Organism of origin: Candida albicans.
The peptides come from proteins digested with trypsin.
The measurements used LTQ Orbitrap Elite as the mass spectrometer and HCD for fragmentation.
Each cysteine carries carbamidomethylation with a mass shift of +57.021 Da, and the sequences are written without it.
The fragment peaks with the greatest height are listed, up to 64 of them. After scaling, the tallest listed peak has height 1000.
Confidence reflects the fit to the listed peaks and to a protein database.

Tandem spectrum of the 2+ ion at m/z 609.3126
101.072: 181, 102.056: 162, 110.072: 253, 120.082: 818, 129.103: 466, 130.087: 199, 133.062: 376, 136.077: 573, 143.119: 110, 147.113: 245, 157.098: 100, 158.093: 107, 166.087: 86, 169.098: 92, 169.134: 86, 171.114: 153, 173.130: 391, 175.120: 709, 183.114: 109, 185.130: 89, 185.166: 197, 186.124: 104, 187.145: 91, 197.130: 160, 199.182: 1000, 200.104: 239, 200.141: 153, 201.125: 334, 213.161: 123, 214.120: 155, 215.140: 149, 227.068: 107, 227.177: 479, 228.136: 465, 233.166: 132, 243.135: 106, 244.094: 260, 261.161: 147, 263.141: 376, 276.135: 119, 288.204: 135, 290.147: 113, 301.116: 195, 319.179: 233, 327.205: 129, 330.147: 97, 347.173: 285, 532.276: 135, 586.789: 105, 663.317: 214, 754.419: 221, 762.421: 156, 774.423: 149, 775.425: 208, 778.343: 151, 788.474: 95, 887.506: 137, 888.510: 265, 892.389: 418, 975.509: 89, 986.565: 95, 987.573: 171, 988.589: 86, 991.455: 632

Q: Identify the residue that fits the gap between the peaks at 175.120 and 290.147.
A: Measured gap 115.027 versus residue mass 115.027: a match to aspartate (D).

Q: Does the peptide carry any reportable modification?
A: No modifications to list.

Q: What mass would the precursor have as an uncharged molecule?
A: Neutral mass = 2 × (m/z − 1.00728) = 1216.611 Da.

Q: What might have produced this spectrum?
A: LIVNDMLEDR (0.90)

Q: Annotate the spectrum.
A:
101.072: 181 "?", 102.056: 162 "immonium E", 110.072: 253 "?", 120.082: 818 "?", 129.103: 466 "?", 130.087: 199 "?", 133.062: 376 "?", 136.077: 573 "?", 143.119: 110 "?", 147.113: 245 "?", 157.098: 100 "?", 158.093: 107 "y1-17", 166.087: 86 "?", 169.098: 92 "?", 169.134: 86 "?", 171.114: 153 "?", 173.130: 391 "?", 175.120: 709 "y1", 183.114: 109 "?", 185.130: 89 "?", 185.166: 197 "?", 186.124: 104 "?", 187.145: 91 "?", 197.130: 160 "?", 199.182: 1000 "a2", 200.104: 239 "?", 200.141: 153 "?", 201.125: 334 "?", 213.161: 123 "?", 214.120: 155 "?", 215.140: 149 "?", 227.068: 107 "?", 227.177: 479 "b2", 228.136: 465 "?", 233.166: 132 "?", 243.135: 106 "?", 244.094: 260 "?", 261.161: 147 "?", 263.141: 376 "?", 276.135: 119 "?", 288.204: 135 "?", 290.147: 113 "y2", 301.116: 195 "?", 319.179: 233 "?", 327.205: 129 "int(IVN)", 330.147: 97 "?", 347.173: 285 "?", 532.276: 135 "y4", 586.789: 105 "?", 663.317: 214 "y5", 754.419: 221 "?", 762.421: 156 "?", 774.423: 149 "?", 775.425: 208 "?", 778.343: 151 "y6", 788.474: 95 "?", 887.506: 137 "?", 888.510: 265 "?", 892.389: 418 "y7", 975.509: 89 "?", 986.565: 95 "?", 987.573: 171 "?", 988.589: 86 "?", 991.455: 632 "y8"